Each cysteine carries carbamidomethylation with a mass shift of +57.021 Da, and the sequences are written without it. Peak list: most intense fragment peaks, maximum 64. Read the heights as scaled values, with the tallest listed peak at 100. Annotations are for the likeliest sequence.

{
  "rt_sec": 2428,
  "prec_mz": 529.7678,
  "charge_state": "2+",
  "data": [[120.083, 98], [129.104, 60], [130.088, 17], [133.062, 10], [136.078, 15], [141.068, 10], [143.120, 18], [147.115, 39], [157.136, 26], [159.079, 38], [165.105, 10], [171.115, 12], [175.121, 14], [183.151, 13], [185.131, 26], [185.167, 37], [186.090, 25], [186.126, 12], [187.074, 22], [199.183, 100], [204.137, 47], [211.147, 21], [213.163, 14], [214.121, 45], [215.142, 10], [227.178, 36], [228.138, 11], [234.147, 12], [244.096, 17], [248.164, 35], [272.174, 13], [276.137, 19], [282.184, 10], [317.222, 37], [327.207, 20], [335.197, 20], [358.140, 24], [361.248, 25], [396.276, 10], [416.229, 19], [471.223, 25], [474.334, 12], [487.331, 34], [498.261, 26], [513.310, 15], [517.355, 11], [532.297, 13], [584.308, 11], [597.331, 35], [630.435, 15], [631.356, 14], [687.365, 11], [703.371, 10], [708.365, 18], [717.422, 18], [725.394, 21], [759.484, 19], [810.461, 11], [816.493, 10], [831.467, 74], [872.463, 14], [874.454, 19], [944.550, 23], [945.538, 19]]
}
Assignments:
120.083  imm. F
129.104  y1-H2O
130.088  y1-NH3
136.078  imm. Y
147.115  y1
159.079  a2
187.074  b2
234.147  y2
335.197  y3
498.261  y4
597.331  y5
708.365  y6-NH3
725.394  y6
872.463  y7
Top candidate: DAFQVYTSK
Estimated probability: 0.99
Molecular formula: C48H71N11O16
Theoretical neutral mass: 1057.5080 Da
Error: +12.3 ppm
Share of listed intensity explained: 29%
Protein's organism: Carnobacterium maltaromaticum
Order not shown by the fragments: D1-A2

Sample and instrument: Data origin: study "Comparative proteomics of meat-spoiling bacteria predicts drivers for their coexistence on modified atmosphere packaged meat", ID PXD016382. The sample was digested using trypsin. Fragment spectra were generated by HCD and measured on Q Exactive HF-X.